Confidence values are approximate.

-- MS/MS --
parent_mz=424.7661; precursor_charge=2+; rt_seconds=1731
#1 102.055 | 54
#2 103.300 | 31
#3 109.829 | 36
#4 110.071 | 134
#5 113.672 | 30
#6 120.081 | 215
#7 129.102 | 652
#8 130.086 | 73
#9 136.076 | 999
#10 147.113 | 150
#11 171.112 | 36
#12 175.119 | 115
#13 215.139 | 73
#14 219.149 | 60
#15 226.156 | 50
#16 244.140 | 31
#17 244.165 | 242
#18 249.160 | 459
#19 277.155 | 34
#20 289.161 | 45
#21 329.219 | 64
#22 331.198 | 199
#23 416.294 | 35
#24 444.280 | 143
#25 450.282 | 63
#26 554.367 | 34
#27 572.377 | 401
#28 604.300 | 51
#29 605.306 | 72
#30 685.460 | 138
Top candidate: YLKLSPK - 0.99
Modifications: none
Error: +1.1 ppm
Bond coverage: 6 of 6
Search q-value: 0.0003
From protein: Chloride intracellular channel protein 4 (CLIC4, Q9Y696)
Protein positions: 104-110
Species: Homo sapiens
Observed mass: 847.518 Da
Order not fixed by the main ion series: none
Ions assigned: 147.113: y1; 244.165: y2; 331.198: y3; 444.280: y4; 572.377: y5; 685.460: y6; 277.155: b2; 129.102: y1-H2O; 130.086: y1-NH3; 226.156: y2-H2O; 554.367: y5-H2O; 249.160: a2; 329.219: internal KLS; 136.076: Imm-Y

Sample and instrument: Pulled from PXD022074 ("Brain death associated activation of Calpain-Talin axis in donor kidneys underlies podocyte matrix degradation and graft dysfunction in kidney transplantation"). The specimen is from Homo sapiens. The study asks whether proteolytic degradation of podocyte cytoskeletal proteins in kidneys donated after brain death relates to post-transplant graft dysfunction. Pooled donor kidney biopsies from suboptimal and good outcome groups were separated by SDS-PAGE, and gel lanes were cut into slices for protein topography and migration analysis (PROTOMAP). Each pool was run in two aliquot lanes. Sample details: run type: fraction series; material: kidney cortex biopsy, pooled; fraction: gel slice 18. The protease here was trypsin. Data were collected on Q Exactive HF.